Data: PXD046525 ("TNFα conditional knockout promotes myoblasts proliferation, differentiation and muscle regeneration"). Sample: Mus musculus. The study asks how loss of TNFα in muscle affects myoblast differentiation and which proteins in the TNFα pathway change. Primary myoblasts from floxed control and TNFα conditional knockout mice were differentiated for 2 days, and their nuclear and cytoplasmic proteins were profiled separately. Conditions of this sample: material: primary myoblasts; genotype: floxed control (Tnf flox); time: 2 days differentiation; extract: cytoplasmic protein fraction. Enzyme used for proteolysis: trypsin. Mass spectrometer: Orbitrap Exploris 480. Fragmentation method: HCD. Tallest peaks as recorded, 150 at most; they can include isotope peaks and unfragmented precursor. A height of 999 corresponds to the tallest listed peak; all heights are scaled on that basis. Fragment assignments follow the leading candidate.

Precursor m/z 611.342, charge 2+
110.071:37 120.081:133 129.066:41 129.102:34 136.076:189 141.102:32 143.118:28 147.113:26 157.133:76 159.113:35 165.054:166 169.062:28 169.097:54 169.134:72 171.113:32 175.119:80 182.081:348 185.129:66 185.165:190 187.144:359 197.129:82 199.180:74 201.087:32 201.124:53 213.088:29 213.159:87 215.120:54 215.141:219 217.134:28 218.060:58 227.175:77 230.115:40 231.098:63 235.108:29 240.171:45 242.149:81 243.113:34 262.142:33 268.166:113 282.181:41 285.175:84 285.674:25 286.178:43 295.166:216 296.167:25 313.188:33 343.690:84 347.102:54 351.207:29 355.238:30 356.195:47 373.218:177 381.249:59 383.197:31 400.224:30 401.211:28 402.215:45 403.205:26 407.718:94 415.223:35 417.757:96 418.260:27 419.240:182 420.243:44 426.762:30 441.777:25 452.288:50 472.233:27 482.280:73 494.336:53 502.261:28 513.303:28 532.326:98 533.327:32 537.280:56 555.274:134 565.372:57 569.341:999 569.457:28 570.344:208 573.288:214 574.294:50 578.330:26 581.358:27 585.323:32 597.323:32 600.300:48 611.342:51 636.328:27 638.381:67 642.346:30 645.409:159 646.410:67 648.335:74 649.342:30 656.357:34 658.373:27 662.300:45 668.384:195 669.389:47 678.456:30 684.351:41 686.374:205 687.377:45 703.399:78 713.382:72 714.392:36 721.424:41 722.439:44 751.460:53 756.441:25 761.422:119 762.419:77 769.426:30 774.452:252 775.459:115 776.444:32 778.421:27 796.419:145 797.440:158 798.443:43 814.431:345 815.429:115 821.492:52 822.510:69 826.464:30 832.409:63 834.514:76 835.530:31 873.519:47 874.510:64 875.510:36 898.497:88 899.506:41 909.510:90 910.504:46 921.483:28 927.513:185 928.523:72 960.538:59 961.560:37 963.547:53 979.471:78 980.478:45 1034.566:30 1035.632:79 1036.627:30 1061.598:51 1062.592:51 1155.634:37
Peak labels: y1 = 182.081, y2 = 295.166, b2 = 215.141, b4 = 415.223, b6 = 573.288, b7 = 686.374, b8 = 814.431, b9 = 927.513, y6-NH3 = 703.399, b2-H2O = 197.129, b3-H2O = 268.166, b6-H2O = 555.274, b8-H2O = 796.419, b9-H2O = 909.510, a2 = 187.144, prec^2 = 611.342, int. ALQ = 313.188, immonium Y = 136.076, y2 isotope = 296.167, b6 isotope = 574.294, b7 isotope = 687.377, b8 isotope = 815.429, b9 isotope = 928.523
Interpretation: TLAESALQLLY
Confidence: very high, 99%
Alternative assignments: none
Modified residues: none
Chemical formula: C56H92N12O18
Calculated mass: 1220.6653 Da
Cleavages seen: 7 of 10
Organism: Mus musculus
Order taken from the database: T1-L2, A3-E4, S5-A6